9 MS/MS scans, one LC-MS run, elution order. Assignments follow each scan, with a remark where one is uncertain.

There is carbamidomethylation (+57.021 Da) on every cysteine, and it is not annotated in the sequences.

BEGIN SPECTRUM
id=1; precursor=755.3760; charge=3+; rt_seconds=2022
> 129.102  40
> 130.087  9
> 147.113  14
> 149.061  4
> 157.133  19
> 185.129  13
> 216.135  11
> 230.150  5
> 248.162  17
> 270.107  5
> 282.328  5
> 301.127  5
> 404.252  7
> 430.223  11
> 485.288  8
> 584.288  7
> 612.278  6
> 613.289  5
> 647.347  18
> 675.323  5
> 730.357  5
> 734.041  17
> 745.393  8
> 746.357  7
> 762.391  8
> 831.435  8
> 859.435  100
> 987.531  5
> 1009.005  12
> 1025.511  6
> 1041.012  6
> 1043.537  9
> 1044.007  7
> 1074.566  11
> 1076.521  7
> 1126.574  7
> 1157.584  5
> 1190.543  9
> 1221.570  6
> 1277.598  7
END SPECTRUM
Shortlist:
1) IASGRPYNPSM(ox)SKPDGWGVTK, 0.99
Mods: oxidation on M11
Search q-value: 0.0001
Stretches of unproven order: I1-A2, S3-R5, P6-Y7, P9-S10, K13-P14, G16-W17, G18-V19
Ions assigned: b8 (859.435) | y1-18 (129.102) | a2 (157.133) | y6 (647.347) | y2 (248.162) | p-64(3+) (734.041) | y1 (147.113) | b2 (185.129) | y10 (1074.566) | internal SK (216.135) | b8(2+) (430.223) | y1-17 (130.087) | b11 (1190.543) | b10 (1043.537) | b7 (745.393) | y7 (762.391) | b5 (485.288) | b11-64 (1126.574) | y4 (404.252) | b12 (1277.598) | b10-18 (1025.511) | internal PDGWGV (612.278) | y11 (1221.570) | y2-18 (230.150) | internal PDG (270.107) | y9 (987.531)

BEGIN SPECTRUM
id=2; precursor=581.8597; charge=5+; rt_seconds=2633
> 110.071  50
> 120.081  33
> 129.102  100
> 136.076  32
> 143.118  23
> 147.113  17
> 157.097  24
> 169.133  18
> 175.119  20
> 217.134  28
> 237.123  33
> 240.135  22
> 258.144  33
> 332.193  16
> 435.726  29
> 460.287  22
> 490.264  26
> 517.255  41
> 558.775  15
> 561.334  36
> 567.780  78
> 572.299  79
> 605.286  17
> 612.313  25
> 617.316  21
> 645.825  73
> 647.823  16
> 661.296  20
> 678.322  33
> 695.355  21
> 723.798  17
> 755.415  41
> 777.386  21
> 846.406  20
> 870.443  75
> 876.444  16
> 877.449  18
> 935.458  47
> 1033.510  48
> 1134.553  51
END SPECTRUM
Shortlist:
1) VPFDAATLHTSTAM(ox)AAQHGM(ox)DDDGTGQK, 0.60
2) none of these, 0.40
Ions assigned: y1-18 (129.102) | H immonium (110.071) | y2-17 (258.144) | y5-17(2+) (237.123) | F immonium (120.081) | y5 (490.264) | b12-18(2+) (612.313) | a2 (169.133) | y6 (605.286) | y14(2+) (723.798) | y1 (147.113) | y3 (332.193) | b13-18(2+) (647.823)

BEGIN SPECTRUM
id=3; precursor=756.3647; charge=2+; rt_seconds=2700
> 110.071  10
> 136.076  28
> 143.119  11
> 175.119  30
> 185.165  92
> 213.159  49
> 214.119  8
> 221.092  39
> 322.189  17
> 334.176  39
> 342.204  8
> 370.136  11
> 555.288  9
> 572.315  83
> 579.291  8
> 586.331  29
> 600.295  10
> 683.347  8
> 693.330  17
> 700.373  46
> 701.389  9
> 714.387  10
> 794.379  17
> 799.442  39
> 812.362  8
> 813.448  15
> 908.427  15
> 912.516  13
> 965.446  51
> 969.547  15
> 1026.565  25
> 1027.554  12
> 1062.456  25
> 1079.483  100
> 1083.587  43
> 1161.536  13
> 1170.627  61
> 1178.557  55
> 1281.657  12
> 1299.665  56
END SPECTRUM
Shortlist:
1) YGIVNGNTNQEFR, 0.99
Mods: none
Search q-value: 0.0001
Stretches of unproven order: Y1-G2, Q10-E11
Ions assigned: y9 (1079.483) | y10 (1178.557) | y8 (965.446) | b2 (221.092) | b3 (334.176) | y1 (175.119) | Y immonium (136.076) | y9-17 (1062.456) | y6 (794.379) | y2 (322.189) | y5 (693.330) | y7 (908.427) | y10-17 (1161.536) | y4 (579.291)

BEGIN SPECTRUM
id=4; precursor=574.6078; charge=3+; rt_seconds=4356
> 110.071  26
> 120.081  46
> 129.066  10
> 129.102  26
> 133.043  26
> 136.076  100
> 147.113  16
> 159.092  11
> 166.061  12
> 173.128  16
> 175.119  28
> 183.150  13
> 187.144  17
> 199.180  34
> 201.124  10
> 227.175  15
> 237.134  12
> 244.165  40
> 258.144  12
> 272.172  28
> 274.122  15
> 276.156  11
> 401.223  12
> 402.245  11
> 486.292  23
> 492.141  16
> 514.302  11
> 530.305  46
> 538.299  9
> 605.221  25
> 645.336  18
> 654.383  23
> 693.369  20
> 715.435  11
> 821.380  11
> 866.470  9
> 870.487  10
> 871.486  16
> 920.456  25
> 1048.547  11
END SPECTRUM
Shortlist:
1) ICSEDIECSGLTIPK, 0.90
Mods: only the fixed ones
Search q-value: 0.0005
Stretches of unproven order: I1-C2, S3-D5, I6-C8, S9-I13
Ions assigned: y2 (244.165) | y1-18 (129.102) | C(cam) immonium (133.043) | b5 (605.221) | y1 (147.113) | b2 (274.122) | y7 (715.435)

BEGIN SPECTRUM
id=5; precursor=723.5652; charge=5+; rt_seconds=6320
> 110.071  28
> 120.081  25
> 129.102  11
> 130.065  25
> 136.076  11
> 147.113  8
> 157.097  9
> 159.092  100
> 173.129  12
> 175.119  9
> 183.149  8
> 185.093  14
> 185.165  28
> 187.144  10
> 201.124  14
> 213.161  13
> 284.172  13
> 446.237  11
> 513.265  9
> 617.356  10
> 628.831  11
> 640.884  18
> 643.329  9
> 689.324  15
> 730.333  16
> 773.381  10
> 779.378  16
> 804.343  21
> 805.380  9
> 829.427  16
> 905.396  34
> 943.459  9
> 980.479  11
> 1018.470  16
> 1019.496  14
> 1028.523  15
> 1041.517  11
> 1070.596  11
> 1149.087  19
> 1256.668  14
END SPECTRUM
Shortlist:
1) VTLPCHHQLGLPEKDTLDIEWLLTDNEGNQK, 0.90
Mods: only the fixed ones
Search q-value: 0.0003
Stretches of unproven order: V1-T2, L3-L11, P12-E20, W21-L22, N26-E27, G28-Q30
Ions assigned: W immonium (159.092) | y8 (905.396) | H immonium (110.071) | y7 (804.343) | b20(2+) (1149.087) | y9 (1018.470) | y6 (689.324) | b2 (201.124) | b11 (1256.668) | b18-17(2+) (1019.496) | a2 (173.129) | y1-18 (129.102) | y4 (446.237) | b11(2+) (628.831) | y1 (147.113)

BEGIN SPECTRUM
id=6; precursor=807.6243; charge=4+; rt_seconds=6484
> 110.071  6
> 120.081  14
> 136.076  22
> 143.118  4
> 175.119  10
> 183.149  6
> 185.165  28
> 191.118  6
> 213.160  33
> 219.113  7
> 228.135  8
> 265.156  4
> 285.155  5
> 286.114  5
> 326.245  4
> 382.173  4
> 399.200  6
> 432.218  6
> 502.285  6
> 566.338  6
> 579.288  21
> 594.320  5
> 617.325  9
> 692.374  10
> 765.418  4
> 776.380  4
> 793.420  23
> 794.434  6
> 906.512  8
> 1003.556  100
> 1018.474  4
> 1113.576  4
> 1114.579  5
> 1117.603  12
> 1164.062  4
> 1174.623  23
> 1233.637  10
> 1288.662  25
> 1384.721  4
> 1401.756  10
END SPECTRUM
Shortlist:
1) YSFEM(ox)VQPDFELHAISGEITNTHQFDR, 0.60
2) none of these, 0.40
Ions assigned: Y immonium (136.076) | F immonium (120.081) | y1 (175.119) | y3(2+) (219.113) | H immonium (110.071) | y20(3+) (776.380) | y8 (1018.474) | y20(2+) (1164.062)
Looks chimeric with: LVINGNPITIFQER, 2+, precursor 807.46. Ions: b2 (213.160) | b3 (326.245) | y4 (579.288) | y5 (692.374) | y6 (793.420) | y7 (906.512) | y8 (1003.556) | y9 (1117.603) | y10 (1174.623) | y11 (1288.662) | y12 (1401.756)

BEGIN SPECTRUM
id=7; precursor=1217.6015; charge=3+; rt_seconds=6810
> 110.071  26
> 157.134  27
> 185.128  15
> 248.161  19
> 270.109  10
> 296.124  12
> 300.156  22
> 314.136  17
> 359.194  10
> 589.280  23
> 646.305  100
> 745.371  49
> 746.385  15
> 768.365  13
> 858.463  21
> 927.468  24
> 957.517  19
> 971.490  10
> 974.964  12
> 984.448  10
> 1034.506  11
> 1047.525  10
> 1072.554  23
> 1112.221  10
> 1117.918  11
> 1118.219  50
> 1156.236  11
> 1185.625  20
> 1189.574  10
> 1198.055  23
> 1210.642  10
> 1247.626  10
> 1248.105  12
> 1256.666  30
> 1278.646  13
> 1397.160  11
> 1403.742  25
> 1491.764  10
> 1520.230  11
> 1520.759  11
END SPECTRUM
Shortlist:
1) ALDPDTGPNTLHTYTLSPSEHFALDVIVGPDETK, 0.90
Mods: none
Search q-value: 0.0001
Stretches of unproven order: A1-L2, P4-L11, H12-S17, P18-H21, P30-E32, T33-K34
Ions assigned: y6 (646.305) | y7 (745.371) | y12 (1256.666) | a2 (157.134) | H immonium (110.071) | y13 (1403.742) | y17(2+) (927.468) | y10 (1072.554) | b22(2+) (1198.055) | y5 (589.280) | b3 (300.156) | y8 (858.463) | y11 (1185.625) | y9 (957.517) | y2 (248.161) | internal PDT (314.136) | b2 (185.128) | y23(2+) (1278.646) | internal PDT-18 (296.124) | b26(2+) (1397.160) | internal GPD (270.109) | y3-18 (359.194) | b22-17(2+) (1189.574)

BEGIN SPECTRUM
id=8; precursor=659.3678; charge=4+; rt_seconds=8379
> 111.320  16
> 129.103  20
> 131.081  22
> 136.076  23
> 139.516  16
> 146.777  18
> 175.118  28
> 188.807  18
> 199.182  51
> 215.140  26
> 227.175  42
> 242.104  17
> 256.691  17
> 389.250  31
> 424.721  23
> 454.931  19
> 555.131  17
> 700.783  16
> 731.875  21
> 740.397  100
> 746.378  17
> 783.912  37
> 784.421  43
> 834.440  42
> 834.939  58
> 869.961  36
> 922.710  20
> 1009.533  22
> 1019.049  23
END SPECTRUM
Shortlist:
1) LLLTSAPSLATSPAFRYDLLDLTR, 0.90
Mods: none
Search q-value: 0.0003
Stretches of unproven order: L3-L9, P13-L19, L20-D21, L22-T23
Ions assigned: y12(2+) (740.397) | y14(2+) iso1 (834.939) | a2 (199.182) | b2 (227.175) | y14(2+) (834.440) | y13(2+) (783.912) | y15(2+) (869.961) | y3 (389.250) | y1 (175.118) | internal LT (215.140) | Y immonium (136.076) | b19(2+) (1009.533) | y12-17(2+) (731.875)

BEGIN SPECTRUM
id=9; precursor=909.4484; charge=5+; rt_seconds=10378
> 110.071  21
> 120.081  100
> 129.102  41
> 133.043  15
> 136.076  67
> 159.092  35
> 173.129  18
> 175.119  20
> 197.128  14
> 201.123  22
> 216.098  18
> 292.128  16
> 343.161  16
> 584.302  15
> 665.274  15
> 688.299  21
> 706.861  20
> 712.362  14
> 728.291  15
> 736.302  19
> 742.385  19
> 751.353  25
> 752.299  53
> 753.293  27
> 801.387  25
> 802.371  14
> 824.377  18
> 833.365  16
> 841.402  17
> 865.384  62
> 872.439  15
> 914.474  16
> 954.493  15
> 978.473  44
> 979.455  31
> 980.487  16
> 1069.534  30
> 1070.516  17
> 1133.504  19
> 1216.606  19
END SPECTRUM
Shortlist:
1) LDNLQQEIDFLTALYQAELSQMQTQISETNVILSM(ox)DNNR, 0.90
Mods: oxidation on M35
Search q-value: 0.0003
Stretches of unproven order: L1-N3, L4-Q5, L11-V31, M35-N38
Ions assigned: F immonium (120.081) | Y immonium (136.076) | y7 (865.384) | y6 (752.299) | y8 (978.473) | b9 (1069.534) | y7-64 (801.387) | a2 (201.123) | y6-64 (688.299) | y1 (175.119) | b10 (1216.606) | internal SQ (216.098) | b7-17 (824.377) | b7 (841.402) | b3 (343.161) | y8-64 (914.474) | internal YQ (292.128) | b5 (584.302) | b8 (954.493) | y5 (665.274) | b6 (712.362)

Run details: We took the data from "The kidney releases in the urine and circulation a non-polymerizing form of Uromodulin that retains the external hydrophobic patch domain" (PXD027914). Species of origin: Homo sapiens. Conditions of this sample: material: urine; method: Orbitrap Exploris 480, FAIMS 3 compensation voltages, 180 min gradient. Cleavage enzyme: trypsin. Fragment ions were generated by HCD.